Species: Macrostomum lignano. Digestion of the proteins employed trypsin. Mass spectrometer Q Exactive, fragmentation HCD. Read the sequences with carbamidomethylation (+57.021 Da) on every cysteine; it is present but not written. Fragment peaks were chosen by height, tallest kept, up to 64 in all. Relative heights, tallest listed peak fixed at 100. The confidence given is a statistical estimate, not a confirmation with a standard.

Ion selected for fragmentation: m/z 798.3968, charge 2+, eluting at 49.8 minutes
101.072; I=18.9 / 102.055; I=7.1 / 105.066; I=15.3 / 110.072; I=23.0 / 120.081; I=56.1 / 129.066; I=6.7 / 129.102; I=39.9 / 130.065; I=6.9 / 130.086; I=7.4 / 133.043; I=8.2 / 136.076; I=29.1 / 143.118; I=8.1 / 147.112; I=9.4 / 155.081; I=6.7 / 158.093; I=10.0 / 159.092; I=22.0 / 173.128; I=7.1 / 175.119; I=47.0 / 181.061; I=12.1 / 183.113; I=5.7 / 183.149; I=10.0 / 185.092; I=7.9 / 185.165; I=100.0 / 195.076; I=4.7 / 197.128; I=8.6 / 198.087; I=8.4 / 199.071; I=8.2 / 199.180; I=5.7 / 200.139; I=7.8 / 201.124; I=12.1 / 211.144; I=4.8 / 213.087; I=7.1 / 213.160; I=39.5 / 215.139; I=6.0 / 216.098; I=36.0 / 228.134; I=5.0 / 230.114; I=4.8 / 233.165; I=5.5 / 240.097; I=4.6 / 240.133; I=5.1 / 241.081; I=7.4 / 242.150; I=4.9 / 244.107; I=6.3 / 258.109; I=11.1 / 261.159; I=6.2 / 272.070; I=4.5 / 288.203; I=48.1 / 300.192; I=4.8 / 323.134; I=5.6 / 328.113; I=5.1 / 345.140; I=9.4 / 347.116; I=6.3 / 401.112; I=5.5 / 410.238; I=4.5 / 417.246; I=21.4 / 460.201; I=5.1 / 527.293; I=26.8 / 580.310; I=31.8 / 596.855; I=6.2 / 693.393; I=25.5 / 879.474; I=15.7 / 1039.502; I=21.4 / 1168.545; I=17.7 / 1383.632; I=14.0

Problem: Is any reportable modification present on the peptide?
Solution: No modifications to list.

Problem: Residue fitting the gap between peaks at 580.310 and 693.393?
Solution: Difference 113.083, in line with leucine or isoleucine (L/I) (residue mass 113.084).

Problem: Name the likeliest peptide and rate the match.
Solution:
* VLSQECWLYELR - 0.99

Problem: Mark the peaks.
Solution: 175.119 is y(1)+, 288.203 is y(2)+, 417.246 is y(3)+, 580.310 is y(4)+, 693.393 is y(5)+, 879.474 is y(6)+, 1039.502 is y(7)+, 1168.545 is y(8)+, 1383.632 is y(10)+, 213.160 is b(2)+, 300.192 is b(3)+, 158.093 is y(1)-NH3+, 410.238 is b(4)-H2O+, 185.165 is a(2)+, 173.128 is int(LS-CO), 183.113 is int(LS-H2O), 198.087 is int(SQ-H2O), 201.124 is int(LS), 216.098 is int(SQ), 230.114 is int(QE-CO), 240.097 is int(QE-H2O), 258.109 is int(QE), 345.140 is int(SQE), 347.116 is int(CW), 460.201 is int(CWL), 101.072 is imm. Q, 102.055 is imm. E, 133.043 is imm. C(cam), 136.076 is imm. Y, 159.092 is imm. W